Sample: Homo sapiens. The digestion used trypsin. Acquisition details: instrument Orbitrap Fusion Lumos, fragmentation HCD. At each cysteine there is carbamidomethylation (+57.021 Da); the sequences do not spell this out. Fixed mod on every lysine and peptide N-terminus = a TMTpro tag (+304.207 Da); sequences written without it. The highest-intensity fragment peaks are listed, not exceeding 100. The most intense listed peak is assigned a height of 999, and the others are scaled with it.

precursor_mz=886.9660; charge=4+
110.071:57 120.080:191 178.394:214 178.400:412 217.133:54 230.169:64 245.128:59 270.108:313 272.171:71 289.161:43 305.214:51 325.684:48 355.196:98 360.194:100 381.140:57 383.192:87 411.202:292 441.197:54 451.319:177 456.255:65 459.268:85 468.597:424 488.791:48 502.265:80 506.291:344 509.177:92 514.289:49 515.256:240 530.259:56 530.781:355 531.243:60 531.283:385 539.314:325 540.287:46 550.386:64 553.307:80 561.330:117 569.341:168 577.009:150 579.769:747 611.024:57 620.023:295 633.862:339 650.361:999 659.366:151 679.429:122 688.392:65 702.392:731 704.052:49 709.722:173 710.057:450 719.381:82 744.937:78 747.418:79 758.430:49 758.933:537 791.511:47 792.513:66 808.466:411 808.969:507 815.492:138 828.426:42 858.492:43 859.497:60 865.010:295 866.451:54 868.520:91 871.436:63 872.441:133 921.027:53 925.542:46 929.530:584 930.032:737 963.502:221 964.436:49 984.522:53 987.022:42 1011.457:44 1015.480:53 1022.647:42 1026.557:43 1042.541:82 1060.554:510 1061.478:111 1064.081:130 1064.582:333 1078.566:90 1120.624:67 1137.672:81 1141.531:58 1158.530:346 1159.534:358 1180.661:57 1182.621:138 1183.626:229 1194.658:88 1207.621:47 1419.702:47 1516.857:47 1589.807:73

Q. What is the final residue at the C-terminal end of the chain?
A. That is arginine (R).

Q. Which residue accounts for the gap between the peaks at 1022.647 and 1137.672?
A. Delta = 115.025; match: aspartate (D) (residue mass 115.027).

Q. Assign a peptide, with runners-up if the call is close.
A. GIKDDEHIVLEPGDLFPPFS[Phospho]PPPSPR [0.99]

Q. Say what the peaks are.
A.
mz,ion
650.361,y6+
579.769,y10++
930.032,b11++ M+1
702.392,b7++
929.530,b11++
758.933,b8++
1060.554,y10-H3PO4+
808.969,b9++ M+1
468.597,b7+++
808.466,b9++
531.283,y10-H3PO4++ M+1
1159.534,y10+ M+1
530.781,y10-H3PO4++
1158.530,y10+
506.291,b8+++
633.862,b6++
539.314,b9+++
270.108,internal-PGD
620.023,b11+++
865.010,b10++
963.502,y9-H3PO4+
120.080,imm. F
709.722,b14+++
569.341,b5++
577.009,b10+++
1064.081,b14++
1061.478,y9+
360.194,y7-H3PO4++
509.177,internal-PPFS[Phospho]
383.192,internal-PGDL
719.381,y7-H3PO4+
1137.672,b5+
553.307,y5+
747.418,b15+++
1589.807,y15-H3PO4+
272.171,y2+
1120.624,b15++
456.255,y4+
531.243,y9++
245.128,internal-FP
110.071,imm. H
530.259,internal-PGDLF
217.133,internal-FP-CO
866.451,y8-H3PO4+
305.214,cleaved tag
964.436,y8+
325.684,y6++
1516.857,b8+
1207.621,y11-H3PO4+
1022.647,b4+

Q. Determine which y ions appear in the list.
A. y2, y4, y5, y6, y8, y9 and y10.